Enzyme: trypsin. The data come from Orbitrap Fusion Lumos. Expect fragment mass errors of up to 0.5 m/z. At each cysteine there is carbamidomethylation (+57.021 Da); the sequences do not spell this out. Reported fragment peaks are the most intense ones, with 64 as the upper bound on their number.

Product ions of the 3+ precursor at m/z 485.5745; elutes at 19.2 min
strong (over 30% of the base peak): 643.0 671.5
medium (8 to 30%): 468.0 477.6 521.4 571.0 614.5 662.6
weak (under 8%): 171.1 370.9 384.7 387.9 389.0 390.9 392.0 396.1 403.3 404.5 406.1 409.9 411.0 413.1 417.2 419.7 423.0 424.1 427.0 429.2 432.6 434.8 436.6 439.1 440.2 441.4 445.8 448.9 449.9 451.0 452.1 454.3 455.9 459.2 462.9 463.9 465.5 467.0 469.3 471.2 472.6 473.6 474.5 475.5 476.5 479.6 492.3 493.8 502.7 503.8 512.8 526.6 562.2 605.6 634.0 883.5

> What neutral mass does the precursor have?
The m/z less the proton mass (1.00728), all multiplied by 3, is 1453.702 Da.

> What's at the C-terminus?
Residue: arginine (R).

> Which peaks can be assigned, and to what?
{"171.1": "b2", "477.6": "y9^2+", "521.4": "y10^2+", "571.0": "y11^2+", "614.5": "y12^2+", "643.0": "y13^2+", "662.6": "y14-H2O^2+", "671.5": "y14^2+"}

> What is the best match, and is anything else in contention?
LGGSVSGEHGDGRAR
Match confidence: firm, 99%
Runners-up: nothing close

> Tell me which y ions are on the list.
y9, y10, y11, y12, y13 and y14.

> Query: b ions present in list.
b2.